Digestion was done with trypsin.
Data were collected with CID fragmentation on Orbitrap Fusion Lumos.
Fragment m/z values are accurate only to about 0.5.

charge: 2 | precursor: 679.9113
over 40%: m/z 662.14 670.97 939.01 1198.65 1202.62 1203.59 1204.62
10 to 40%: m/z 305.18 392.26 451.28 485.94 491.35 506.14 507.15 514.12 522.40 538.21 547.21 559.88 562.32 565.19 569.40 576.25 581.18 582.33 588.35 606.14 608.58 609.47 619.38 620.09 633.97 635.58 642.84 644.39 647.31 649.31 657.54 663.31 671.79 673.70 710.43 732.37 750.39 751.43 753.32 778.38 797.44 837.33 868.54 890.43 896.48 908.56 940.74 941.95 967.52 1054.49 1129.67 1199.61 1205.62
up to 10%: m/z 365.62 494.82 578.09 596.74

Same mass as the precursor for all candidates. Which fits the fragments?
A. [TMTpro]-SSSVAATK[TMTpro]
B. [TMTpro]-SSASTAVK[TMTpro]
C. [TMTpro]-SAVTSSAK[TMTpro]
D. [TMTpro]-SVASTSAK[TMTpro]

The answer is D. Matching b and y ions: 4 for A, 4 for B, 12 for C and 14 for D.

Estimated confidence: firm, 99%
Marked peaks: 451.28 [y(1)], 522.40 [y(2)], 609.47 [y(3)], 710.43 [y(4)], 797.44 [y(5)], 868.54 [y(6)], 967.52 [y(7)], 392.26 [b(1)], 491.35 [b(2)], 562.32 [b(3)], 649.31 [b(4)], 750.39 [b(5)], 837.33 [b(6)], 908.56 [b(7)], 732.37 [b(5)-H2O], 890.43 [b(7)-H2O], 670.97 [prec-H2O^2]